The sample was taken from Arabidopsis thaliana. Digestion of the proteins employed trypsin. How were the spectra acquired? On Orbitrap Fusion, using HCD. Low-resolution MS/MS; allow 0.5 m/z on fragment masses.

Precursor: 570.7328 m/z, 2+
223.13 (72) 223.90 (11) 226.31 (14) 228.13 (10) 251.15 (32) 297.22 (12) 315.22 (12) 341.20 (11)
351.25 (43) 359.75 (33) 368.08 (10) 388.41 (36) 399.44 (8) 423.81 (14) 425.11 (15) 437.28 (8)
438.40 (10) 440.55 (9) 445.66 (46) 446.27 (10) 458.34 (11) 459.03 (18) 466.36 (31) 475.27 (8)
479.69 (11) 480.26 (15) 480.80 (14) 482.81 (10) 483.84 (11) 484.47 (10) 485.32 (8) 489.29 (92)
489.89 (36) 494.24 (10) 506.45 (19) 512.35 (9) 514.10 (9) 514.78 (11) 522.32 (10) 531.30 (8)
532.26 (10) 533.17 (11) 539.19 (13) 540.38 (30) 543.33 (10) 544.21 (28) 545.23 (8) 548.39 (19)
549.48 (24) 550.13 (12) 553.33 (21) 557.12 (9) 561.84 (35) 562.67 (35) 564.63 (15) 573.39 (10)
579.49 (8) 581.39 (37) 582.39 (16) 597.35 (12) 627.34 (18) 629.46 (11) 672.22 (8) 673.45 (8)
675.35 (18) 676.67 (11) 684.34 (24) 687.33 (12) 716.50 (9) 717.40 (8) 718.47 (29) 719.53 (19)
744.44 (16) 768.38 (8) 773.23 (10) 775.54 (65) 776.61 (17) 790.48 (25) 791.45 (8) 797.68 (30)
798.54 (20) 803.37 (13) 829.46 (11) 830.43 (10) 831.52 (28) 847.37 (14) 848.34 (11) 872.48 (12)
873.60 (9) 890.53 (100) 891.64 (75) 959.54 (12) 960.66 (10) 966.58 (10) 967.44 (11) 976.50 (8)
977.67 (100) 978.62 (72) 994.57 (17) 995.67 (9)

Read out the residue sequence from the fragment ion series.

Precursor (2+) at m/z 570.7328: neutral mass 1139.451 Da.

Beginning at water plus a proton (19.018), read the y ions from the C-terminus:
y? 351.25: +332.23 = residues not identified by this step
y? 466.36: +115.11 = D
y? 581.39: +115.03 = D
y? 718.47: +137.08 = H
y? 775.54: +57.07 = G
y? 890.53: +114.99 = D
y? 977.67: +87.14 = S
End of the y ladder to MH+: 162.79 = Y

b series, N-terminal end first, starting from the mass of a proton (1.007):
b2 251.15: +250.14 = a gap, perhaps C + F, or C + M(+15.99), or H + L/I, or S + Y
b? 675.35: +424.20 = residues not identified by this step
b? 790.48: +115.13 = D
b? 847.37: +56.89 = G
b? 994.57: +147.20 = F
Last b -> MH+ - H2O (whole peptide): 127.88 = K/Q

Result: YSDGHDDGFK, 1139.452 Da (calculated). Caveat: nothing in these steps tells K from Q.

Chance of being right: 99%
Peak identities: 223.13: a(2); 251.15: b(2); 351.25: y(3); 359.75: y(6)²⁺; 388.41: y(7)²⁺; 466.36: y(4); 489.29: y(9)²⁺; 561.84: precursor-H2O²⁺; 581.39: y(5); 582.39: y(5)+i; 675.35: b(6); 718.47: y(6); 775.54: y(7); 776.61: y(7)+i; 790.48: b(7); 791.45: b(7)+i; 829.46: b(8)-H2O; 847.37: b(8); 890.53: y(8); 976.50: b(9)-H2O; 977.67: y(9); 978.62: y(9)+i; 994.57: b(9); 995.67: b(9)+i